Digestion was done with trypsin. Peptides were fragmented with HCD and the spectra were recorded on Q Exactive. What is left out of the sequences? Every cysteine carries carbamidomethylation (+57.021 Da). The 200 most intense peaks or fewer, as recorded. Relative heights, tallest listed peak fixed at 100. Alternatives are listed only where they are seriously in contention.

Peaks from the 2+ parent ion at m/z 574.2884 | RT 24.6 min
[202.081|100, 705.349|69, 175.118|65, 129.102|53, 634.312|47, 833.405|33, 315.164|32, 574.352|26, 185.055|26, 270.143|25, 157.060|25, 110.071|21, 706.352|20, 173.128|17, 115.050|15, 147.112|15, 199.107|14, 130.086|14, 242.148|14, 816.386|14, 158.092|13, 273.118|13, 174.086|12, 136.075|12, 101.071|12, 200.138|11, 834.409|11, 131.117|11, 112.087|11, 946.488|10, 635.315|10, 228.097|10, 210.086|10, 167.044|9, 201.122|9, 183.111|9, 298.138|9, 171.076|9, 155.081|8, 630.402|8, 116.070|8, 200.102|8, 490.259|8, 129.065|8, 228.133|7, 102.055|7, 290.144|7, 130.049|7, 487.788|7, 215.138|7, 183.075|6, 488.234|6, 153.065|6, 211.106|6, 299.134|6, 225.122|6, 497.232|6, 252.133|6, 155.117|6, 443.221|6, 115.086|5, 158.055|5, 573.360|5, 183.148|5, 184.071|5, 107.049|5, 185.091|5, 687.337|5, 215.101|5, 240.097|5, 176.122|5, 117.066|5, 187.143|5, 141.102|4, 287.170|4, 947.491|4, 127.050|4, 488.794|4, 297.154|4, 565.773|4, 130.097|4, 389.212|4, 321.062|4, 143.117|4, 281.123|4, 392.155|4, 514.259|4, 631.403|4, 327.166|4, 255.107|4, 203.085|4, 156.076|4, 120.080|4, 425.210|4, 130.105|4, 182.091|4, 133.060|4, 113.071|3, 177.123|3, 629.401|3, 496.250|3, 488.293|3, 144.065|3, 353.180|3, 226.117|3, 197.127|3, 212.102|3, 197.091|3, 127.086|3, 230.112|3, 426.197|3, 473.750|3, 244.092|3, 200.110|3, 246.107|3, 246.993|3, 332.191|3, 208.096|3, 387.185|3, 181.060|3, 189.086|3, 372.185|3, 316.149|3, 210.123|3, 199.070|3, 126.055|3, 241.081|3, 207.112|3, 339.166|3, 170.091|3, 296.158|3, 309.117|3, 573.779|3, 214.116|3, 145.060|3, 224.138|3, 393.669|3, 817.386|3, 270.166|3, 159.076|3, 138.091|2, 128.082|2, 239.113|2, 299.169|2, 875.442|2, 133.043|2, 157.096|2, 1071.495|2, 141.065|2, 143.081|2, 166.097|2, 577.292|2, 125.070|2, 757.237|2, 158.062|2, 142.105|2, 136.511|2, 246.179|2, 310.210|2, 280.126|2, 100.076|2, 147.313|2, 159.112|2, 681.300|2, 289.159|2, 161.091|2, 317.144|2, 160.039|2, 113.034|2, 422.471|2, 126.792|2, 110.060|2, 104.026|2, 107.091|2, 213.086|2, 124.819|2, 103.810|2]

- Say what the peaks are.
  101.071 (immonium Q), 112.087 (immonium R-NH3), 117.066 (int GS-CO), 127.050 (int GS-H2O), 129.065 (int AG), 145.060 (int GS), 158.092 (y1-NH3), 161.091 (int ST-CO), 171.076 (int ST-H2O), 173.128 (int TV-CO), 174.086 (a2), 175.118 (y1), 176.122 (y1 M+1), 183.111 (int TV-H2O), 184.071 (b2-H2O), 185.055 (b2-NH3), 189.086 (int ST), 200.102 (int QA), 200.138 (int NL-CO), 201.122 (int TV), 202.081 (b2), 203.085 (b2 M+1), 215.101 (int VD), 228.097 (int GST-H2O), 228.133 (int NL), 242.148 (int LQ), 246.107 (int GST), 273.118 (y2-NH3), 287.170 (a3), 290.144 (y2), 297.154 (b3-H2O), 298.138 (b3-NH3), 315.164 (b3), 316.149 (int TVD), 317.144 (int AGST), 353.180 (y7^2), 372.185 (y3-NH3), 389.212 (y3), 425.210 (b4-H2O), 426.197 (b4-NH3), 443.221 (b4), 473.750 (y9^2), 490.259 (y4), 496.250 (b5-H2O), 497.232 (b5-NH3), 514.259 (b5), 565.773 (precursor-NH3^2), 577.292 (y5), 634.312 (y6), 635.315 (y6 M+1), 687.337 (y7-H2O), 705.349 (y7), 706.352 (y7 M+1), 816.386 (y8-NH3), 817.386 (y8-NH3 M+1), 833.405 (y8), 834.409 (y8 M+1), 946.488 (y9), 947.491 (y9 M+1)

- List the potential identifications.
  SNLQAGSTVDR (secure)

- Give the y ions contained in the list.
  y1, y2, y3, y4, y5, y6, y7, y8 and y9.

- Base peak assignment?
  That peak, m/z 202.081, is b2: the first 2 residues (SN), charge 1+.

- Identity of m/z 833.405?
  The peak at m/z 833.405 comes from y8, that is, the last 8 residues (QAGSTVDR), charge 1+.